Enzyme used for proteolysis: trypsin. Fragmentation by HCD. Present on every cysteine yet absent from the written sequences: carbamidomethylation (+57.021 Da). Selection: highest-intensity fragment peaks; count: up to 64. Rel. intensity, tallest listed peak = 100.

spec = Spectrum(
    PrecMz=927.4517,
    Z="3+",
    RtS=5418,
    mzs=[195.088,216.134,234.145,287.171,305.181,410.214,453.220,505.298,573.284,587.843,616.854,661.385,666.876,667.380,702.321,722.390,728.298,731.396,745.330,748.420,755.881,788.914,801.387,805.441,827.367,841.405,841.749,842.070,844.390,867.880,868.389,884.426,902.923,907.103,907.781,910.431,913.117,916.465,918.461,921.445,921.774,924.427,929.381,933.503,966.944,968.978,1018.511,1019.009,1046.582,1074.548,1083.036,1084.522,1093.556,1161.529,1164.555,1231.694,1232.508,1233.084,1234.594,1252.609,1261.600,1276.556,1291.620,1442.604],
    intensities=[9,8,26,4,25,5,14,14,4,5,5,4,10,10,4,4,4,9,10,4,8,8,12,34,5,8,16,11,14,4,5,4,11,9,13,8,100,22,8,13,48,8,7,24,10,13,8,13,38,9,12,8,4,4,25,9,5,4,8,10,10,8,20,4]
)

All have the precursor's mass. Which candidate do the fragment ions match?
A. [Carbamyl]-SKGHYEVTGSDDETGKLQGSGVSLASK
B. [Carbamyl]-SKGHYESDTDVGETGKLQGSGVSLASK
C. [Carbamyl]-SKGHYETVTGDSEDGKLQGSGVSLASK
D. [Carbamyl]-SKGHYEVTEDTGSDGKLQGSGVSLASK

A, which is [Carbamyl]-SKGHYEVTGSDDETGKLQGSGVSLASK. Matched ions (b and y): 25 for A, 21 for B, 20 for C and 22 for D.

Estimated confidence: 0.99
Annotated peaks:
internal GH	195.088
y2-H2O	216.134
y2	234.145
y3-H2O	287.171
y3	305.181
b4	453.220
y5	505.298
y12++	587.843
y7	661.385
y14++	666.876
y14++ M+1	667.380
y15-H2O++	722.390
b6-NH3	728.298
y15++	731.396
b6	745.330
y8	748.420
y16++	788.914
y9	805.441
b7-NH3	827.367
y25+++	841.405
b7	844.390
b16++	867.880
b16++ M+1	868.389
y10-NH3	916.465
y19++	918.461
parent-H2O+++	921.445
parent-NH3+++	921.774
b17++	924.427
y10	933.503
y20++	968.978
y21++	1018.511
y21++ M+1	1019.009
y11	1046.582
y22++	1083.036
y23++	1164.555
y13	1231.694
y24++	1233.084
y25-H2O++	1252.609
y25++	1261.600